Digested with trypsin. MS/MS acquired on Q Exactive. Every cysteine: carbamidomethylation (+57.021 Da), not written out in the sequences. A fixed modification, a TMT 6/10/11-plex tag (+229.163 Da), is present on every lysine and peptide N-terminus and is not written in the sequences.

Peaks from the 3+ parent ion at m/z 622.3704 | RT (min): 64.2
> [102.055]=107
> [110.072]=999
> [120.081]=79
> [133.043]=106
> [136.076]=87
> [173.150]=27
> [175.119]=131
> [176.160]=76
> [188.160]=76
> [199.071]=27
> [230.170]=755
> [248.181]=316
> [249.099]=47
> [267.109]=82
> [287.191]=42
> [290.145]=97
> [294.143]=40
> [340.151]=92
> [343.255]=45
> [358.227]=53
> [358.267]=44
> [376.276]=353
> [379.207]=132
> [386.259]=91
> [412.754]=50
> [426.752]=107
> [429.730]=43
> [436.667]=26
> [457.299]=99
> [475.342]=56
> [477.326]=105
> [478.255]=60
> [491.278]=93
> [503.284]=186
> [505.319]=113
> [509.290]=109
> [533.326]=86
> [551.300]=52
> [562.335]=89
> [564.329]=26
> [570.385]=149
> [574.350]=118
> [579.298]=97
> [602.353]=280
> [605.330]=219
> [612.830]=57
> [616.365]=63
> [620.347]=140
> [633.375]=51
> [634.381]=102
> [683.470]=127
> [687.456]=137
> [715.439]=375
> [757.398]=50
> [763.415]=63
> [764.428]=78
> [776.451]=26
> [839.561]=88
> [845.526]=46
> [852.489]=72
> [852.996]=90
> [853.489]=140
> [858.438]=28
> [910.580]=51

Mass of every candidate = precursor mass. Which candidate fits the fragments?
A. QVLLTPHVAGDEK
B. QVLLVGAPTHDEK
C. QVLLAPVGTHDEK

B: QVLLVGAPTHDEK. Number of matched b and y ions: 7 for A, 14 for B and 11 for C.

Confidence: 0.99
What each peak is: imm E = 102.06, imm H = 110.07, tag ion = 230.17, b1 = 358.23, y1-H2O = 358.27, y1 = 376.28, y4++ = 379.21, y5++ = 429.73, b2 = 457.30, y6++ = 478.26, y2 = 505.32, b3 = 570.39, p-H2O+++ = 616.37, y3 = 620.35, b4 = 683.47, y4 = 757.40, b6 = 839.56, y5 = 858.44, b7 = 910.58